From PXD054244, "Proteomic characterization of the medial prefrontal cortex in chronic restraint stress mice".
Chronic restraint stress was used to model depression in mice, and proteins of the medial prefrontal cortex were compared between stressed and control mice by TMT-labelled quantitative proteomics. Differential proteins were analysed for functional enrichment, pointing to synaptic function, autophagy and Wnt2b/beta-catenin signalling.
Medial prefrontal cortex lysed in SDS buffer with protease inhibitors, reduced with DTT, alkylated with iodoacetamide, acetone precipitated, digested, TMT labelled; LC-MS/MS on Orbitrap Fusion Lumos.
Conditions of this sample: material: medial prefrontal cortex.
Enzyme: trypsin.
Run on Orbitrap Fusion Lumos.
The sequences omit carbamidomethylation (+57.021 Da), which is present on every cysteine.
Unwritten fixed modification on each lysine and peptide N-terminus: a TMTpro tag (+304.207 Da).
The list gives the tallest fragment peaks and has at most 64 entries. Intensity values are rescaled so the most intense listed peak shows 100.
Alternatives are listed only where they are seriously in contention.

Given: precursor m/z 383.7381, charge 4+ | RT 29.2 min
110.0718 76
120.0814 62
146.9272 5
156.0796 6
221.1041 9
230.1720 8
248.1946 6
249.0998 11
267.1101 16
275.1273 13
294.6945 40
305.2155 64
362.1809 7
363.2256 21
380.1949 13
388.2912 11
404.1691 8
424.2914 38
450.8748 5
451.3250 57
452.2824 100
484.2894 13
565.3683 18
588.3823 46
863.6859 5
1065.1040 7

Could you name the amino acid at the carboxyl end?
Lysine, i.e. K.

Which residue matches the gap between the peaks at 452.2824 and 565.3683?
Subtraction gives 113.0859, which matches the residue mass of leucine or isoleucine (L/I) (113.0841).

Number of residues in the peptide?
Peptide length = 7 residues.

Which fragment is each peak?
451.3250	y1
588.3823	y2
294.6945	y2²⁺
363.2256	y3²⁺
484.2894	y5²⁺
452.2824	b1
565.3683	b2
424.2914	a1
249.0998	int. EH-H2O
267.1101	int. EH
275.1273	int. HH
380.1949	int. LEH
404.1691	int. EHH
110.0718	Imm-H
120.0814	Imm-F
305.2155	tag ion

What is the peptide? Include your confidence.
FLLEHHK, probability 0.99

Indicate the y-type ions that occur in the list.
y1, y2, y3 and y5.

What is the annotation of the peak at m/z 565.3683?
The identity of the m/z 565.3683 peak is b2: the first 2 residues (FL), charge 1+.

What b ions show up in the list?
b1 and b2.

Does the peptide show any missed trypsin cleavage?
None were missed.